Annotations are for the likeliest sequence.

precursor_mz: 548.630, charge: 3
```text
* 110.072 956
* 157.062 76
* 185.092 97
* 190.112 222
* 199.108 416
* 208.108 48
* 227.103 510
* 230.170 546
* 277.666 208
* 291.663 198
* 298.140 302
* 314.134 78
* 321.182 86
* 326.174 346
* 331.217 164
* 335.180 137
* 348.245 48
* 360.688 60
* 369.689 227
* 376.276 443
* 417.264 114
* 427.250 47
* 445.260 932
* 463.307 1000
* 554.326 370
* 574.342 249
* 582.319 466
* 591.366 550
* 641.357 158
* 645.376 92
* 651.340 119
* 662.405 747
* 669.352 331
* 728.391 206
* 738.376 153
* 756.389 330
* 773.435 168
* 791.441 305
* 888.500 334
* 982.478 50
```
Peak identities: 376.276: y(1)+, 463.307: y(2)+, 591.366: y(3)+, 662.405: y(4)+, 791.441: y(5)+, 888.500: y(6)+, 331.217: b(1)+, 445.260: b(2)+, 582.319: b(3)+, 291.663: b(3)++, 669.352: b(4)+, 335.180: b(4)++, 756.389: b(5)+, 982.478: b(7)+, 574.342: y(3)-NH3+, 645.376: y(4)-NH3+, 773.435: y(5)-H2O+, 427.250: b(2)-H2O+, 651.340: b(4)-H2O+, 326.174: b(4)-H2O++, 738.376: b(5)-H2O+, 369.689: b(5)-H2O++, 417.264: a(2)+, 554.326: a(3)+, 641.357: a(4)+, 728.391: a(5)+, 185.092: int SP, 199.108: int PE-CO, 227.103: int PE, 298.140: int PEA, 314.134: int SPE, 110.072: Imm-H, 230.170: cleaved tag
Best match: (tmt)-TNHSSPEAQSK(tmt)
Chance of being right: 99%
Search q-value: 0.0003
Precursor neutral mass: 1642.868 Da
Order not shown by the fragments: none

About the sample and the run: The sample is from Homo sapiens. Conditions of this sample: material: lysate mix of HEK293, K-562, HepG2 cells and placenta; method: kinobeads pull-down, TMT labelled. The protein sample was treated with trypsin for digestion.